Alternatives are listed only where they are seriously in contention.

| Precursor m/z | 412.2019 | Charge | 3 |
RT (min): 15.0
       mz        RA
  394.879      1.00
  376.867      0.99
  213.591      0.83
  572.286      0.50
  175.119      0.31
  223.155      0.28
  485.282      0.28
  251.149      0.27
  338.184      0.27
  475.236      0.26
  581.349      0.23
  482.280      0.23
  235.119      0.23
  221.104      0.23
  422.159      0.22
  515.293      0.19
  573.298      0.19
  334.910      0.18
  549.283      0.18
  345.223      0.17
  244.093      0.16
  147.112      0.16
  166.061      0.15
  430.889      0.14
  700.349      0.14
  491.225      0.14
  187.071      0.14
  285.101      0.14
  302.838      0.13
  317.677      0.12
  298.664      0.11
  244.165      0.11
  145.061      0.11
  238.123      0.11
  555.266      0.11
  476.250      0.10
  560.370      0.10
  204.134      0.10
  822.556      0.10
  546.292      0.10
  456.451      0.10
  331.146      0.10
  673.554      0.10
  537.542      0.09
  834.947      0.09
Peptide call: M[Oxidation]HHIQPHYR
Match confidence: 0.99
PTMs: oxidation on M1
Calculated mass: 1233.5825 Da
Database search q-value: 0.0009
Source protein: Mediator of RNA polymerase II transcription subunit 23 (MED23, Q9ULK4)
Residues: 612-620
Order not fixed by the main ion series: M1-H2
Ion assignments: 175.12 y1 | 221.10 b2-64 | 238.12 y3^2+ | 285.10 b2 | 338.18 y2 | 422.16 b3 | 475.24 y3 | 555.27 y4-17 | 572.29 y4 | 700.35 y5

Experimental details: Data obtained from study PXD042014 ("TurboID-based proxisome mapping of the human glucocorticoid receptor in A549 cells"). The sample analysed here came from Homo sapiens. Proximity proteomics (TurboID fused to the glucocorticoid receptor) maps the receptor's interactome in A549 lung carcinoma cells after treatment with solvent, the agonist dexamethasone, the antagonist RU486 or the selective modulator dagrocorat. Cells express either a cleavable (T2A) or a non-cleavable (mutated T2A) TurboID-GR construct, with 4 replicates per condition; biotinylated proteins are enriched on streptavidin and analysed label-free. Experimental condition: strain: A549; material: cells; extract: streptavidin pull-down of biotinylated proteins. Cleavage enzyme: trypsin. Fragmentation by HCD; spectra measured on Q Exactive HF.